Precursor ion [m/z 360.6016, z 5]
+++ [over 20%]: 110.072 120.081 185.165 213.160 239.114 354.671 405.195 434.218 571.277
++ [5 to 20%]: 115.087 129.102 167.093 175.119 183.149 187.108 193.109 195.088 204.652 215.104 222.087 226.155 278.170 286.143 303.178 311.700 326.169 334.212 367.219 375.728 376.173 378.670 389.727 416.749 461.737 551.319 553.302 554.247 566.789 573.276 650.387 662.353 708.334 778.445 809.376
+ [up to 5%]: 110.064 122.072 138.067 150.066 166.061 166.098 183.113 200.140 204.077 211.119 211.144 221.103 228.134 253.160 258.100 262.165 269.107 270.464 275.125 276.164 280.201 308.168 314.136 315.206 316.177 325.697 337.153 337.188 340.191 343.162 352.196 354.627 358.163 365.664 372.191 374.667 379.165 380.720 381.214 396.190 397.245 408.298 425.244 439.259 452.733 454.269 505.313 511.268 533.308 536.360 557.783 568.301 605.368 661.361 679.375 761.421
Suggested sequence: PKPIDVQVITHHMQR
Estimated confidence: high
Modified residues: none
Formula: C79H131N25O21S
Precursor error: +2.4 ppm
Cleavages seen: 11 of 14
From protein: Actin-related protein 3 (ACTR3, P61158)
Position in protein: 360-374
Organism: Homo sapiens
Precursor neutral mass: 1797.972 Da
Assignments:
- 110.07: imm H
- 175.12: y1
- 183.15: internal PI-CO
- 185.17: internal VI-CO
- 187.11: internal DV-CO
- 200.14: internal VQ-CO
- 211.12: internal TH-CO
- 211.14: internal PI
- 213.16: internal VI
- 215.10: internal DV
- 221.10: internal TH-H2O
- 226.16: b2
- 228.13: internal VQ
- 239.11: internal TH
- 269.11: internal HM
- 270.46: y6 3+
- 275.13: internal HH
- 276.16: b5 2+
- 286.14: y4 2+
- 303.18: y2
- 325.70: b6 2+
- 326.17: internal PID
- 343.16: internal DVQ
- 352.20: internal ITH
- 354.67: y5 2+
- 358.16: internal THH-H2O
- 376.17: internal THH
- 380.72: b7-H2O 2+
- 381.21: b7-NH3 2+
- 389.73: b7 2+
- 396.19: y6-H2O 2+
- 405.20: y6 2+
- 434.22: y3
- 439.26: b8 2+
- 452.73: y7-H2O 2+
- 454.27: internal KPID
- 461.74: y7 2+
- 511.27: y8 2+
- 533.31: b5-H2O
- 551.32: b5
- 553.30: internal PIDVQ
- 554.25: y4-NH3
- 566.79: y9-NH3 2+
- 571.28: y4
- 650.39: b6
- 708.33: y5
- 761.42: b7-NH3
- 778.45: b7
- 809.38: y6

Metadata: Sample origin: Homo sapiens. Protease for the digest: trypsin. Peptides were fragmented with HCD.